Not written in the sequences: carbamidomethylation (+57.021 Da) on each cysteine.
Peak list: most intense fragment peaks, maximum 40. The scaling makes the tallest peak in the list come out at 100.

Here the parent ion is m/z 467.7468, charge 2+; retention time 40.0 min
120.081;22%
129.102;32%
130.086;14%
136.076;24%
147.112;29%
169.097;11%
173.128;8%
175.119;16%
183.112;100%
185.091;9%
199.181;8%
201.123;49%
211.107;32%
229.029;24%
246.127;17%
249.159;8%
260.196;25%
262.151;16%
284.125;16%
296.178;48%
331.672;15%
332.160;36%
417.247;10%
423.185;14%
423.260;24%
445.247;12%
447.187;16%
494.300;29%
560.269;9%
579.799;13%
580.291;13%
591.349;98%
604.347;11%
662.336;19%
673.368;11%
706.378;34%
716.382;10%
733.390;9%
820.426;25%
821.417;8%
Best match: EVDPAYIK
Chance of being right: 99%
Other possibilities: nothing close
Formula: C43H67N9O14; Intensity explained: 59%; Stretches of unproven order: E1-V2
Fragment matches: {"y5": 591.349, "a2": 201.123, "y5++": 296.178, "internal PAY": 332.160, "y6": 706.378, "y1-H2O": 129.102, "b2-H2O": 211.107, "y4": 494.300, "y1": 147.112, "y2": 260.196, "y3": 423.260, "imm(Y)": 136.076, "internal DPAY": 447.187, "internal DPA": 284.125, "y1-NH3": 130.086, "b4-H2O": 423.185, "internal PAYI": 445.247, "internal PA": 169.097}

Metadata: The sample derives from Homo sapiens. The sample: material: frontal cortex; clinical group: Alzheimer's disease. Protein cleavage by trypsin. Fragmentation: HCD; instrument: Orbitrap Eclipse.